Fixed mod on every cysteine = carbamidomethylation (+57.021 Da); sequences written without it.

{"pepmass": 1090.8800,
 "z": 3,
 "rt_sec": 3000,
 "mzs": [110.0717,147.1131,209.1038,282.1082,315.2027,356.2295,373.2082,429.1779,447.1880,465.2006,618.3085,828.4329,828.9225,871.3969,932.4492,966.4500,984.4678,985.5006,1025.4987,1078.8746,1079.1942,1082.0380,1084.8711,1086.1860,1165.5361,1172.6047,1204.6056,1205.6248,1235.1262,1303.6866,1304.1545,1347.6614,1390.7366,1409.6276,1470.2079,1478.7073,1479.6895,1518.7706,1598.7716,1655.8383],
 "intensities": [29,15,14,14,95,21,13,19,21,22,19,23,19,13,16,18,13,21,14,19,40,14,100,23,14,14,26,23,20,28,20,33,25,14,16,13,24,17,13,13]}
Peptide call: [Acetyl]-SSTFLSHSISNQANVHQSVISSWLSTDPAK
Conf.: 90%
Modifications: acetylation on the N-terminus
Chemical formula: C142H220N40O49
Mass error: +7.0 ppm
Share of listed intensity explained: 61%
Bond coverage: 10 of 29
Identified fragments: 147.11: y1 | 315.20: y3 | 618.31: y6 | 1204.61: y11 | 1303.69: y12 | 1390.74: y13 | 1518.77: y14 | 1655.84: y15 | 828.43: y15(2+) | 1235.13: y23(2+) | 465.20: b4 | 984.47: b18(2+) | 1478.71: b27(2+) | 447.19: b4-18 | 871.40: b8-18 | 1598.77: b15-17 | 932.45: b17-17(2+) | 1025.50: b19-17(2+) | 1082.04: b20-17(2+) | 1470.21: b27-17(2+) | 1084.87: precursor-18(3+) | 110.07: immonium H

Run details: The sample was prepared from Homo sapiens. Enzyme: trypsin. Method used for fragmentation: HCD.